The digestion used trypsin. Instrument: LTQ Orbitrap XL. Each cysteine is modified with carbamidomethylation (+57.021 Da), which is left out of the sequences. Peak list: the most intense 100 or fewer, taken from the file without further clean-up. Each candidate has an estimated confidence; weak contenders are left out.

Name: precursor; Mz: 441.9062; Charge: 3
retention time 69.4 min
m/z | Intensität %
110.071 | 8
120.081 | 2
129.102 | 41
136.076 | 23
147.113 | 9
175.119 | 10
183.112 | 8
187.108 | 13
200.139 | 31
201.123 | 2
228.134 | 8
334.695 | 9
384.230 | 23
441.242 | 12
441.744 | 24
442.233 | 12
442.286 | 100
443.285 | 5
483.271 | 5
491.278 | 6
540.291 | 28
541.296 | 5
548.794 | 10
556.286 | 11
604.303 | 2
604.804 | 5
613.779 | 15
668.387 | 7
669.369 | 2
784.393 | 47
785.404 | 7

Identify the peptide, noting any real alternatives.
NLDVN(deam)VKGPGPGR
Match confidence: confident

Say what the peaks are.
200.139 [a2]; 540.291 [y6]; 384.230 [y8^2]; 175.119 [y1]; 548.794 [y11^2]; 334.695 [y7^2]; 228.134 [b2]; 668.387 [y7]; 491.278 [y10^2]; 483.271 [y5]; 541.296 [y6 iso1]

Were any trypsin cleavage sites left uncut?
No cut occurred after K7, so the count is 1.

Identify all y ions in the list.
y1, y5, y6, y7, y8, y10 and y11.

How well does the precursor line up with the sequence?
The theoretical m/z is 441.9054, which gives an error of +1.9 ppm.